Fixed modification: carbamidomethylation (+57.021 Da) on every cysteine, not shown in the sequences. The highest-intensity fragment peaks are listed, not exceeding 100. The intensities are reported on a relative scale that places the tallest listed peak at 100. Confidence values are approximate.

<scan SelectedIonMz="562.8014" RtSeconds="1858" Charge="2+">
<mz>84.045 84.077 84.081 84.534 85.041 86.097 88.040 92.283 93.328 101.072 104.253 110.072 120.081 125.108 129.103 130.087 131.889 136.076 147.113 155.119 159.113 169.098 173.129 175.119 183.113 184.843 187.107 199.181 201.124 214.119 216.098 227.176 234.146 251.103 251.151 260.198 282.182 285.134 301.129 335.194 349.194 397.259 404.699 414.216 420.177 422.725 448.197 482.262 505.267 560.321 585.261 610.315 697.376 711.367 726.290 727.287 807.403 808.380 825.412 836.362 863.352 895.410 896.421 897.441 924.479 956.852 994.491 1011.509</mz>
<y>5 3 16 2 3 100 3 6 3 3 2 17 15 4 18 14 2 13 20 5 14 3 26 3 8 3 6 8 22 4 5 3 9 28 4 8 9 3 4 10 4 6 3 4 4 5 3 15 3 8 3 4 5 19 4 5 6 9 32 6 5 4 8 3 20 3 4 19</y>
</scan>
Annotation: 84.045 -> Q-NH3 immonium, 84.081 -> K-NH3 immonium, 86.097 -> L/I immonium, 101.072 -> Q immonium, 120.081 -> F immonium, 129.103 -> y1-H2O, 130.087 -> y1-NH3, 147.113 -> y1, 159.113 -> int. SV-CO, 169.098 -> int. SV-H2O, 173.129 -> a2, 183.113 -> b2-H2O, 187.107 -> int. SV, 201.124 -> b2, 214.119 -> int. VN, 216.098 -> int. NT, 234.146 -> y2, 282.182 -> b3-H2O, 335.194 -> y3, 404.699 -> y7-NH3++, 482.262 -> y4, 610.315 -> y5, 711.367 -> y6, 807.403 -> y7-H2O, 808.380 -> y7-NH3, 825.412 -> y7, 924.479 -> y8, 994.491 -> y9-NH3, 1011.509 -> y9
Candidates:
1. LSVNTQFTSK - near certain
Modified residues: none; Formula: C49H81N13O17; Precursor mass error: +0.8 ppm; Backbone bonds with an ion: 9 of 9; Taxon: Gibberella zeae

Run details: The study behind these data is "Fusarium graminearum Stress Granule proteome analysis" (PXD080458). Organism: Fusarium graminearum. Sample conditions: extract: stress granule-enriched fraction. The peptides result from digestion with trypsin. The spectra were recorded on Q Exactive.